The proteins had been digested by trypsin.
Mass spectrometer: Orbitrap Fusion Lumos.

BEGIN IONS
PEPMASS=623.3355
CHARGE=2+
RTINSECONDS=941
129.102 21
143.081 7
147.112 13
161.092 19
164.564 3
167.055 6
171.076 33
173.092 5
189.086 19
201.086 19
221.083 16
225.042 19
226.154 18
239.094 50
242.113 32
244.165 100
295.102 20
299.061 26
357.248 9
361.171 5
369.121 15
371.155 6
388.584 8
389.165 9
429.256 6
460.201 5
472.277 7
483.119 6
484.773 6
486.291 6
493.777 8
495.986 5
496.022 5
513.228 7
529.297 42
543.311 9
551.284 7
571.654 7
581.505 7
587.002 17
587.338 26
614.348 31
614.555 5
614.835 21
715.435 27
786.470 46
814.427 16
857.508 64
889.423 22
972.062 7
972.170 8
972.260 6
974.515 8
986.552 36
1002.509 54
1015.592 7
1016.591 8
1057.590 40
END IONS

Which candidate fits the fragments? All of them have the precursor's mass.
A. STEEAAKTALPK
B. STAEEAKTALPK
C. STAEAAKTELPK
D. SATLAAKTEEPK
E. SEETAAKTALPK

Pick C, STAEAAKTELPK.

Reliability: 0.99
Fragment ions: [(129.102, "y1-18"), (143.081, "internal AA"), (147.112, "y1"), (161.092, "a2"), (171.076, "b2-18"), (173.092, "internal TA"), (189.086, "b2"), (201.086, "internal AE"), (226.154, "y2-18"), (242.113, "b3-18"), (244.165, "y2"), (357.248, "y3"), (361.171, "a4"), (371.155, "b4-18"), (389.165, "b4"), (429.256, "y8^2"), (460.201, "b5"), (472.277, "internal KTEL"), (484.773, "y9-18^2"), (486.291, "y4"), (493.777, "y9^2"), (513.228, "b6-18"), (529.297, "y10^2"), (587.338, "y5"), (715.435, "y6"), (786.470, "y7"), (857.508, "y8"), (889.423, "b9"), (974.515, "a10"), (986.552, "y9"), (1002.509, "b10"), (1057.590, "y10")]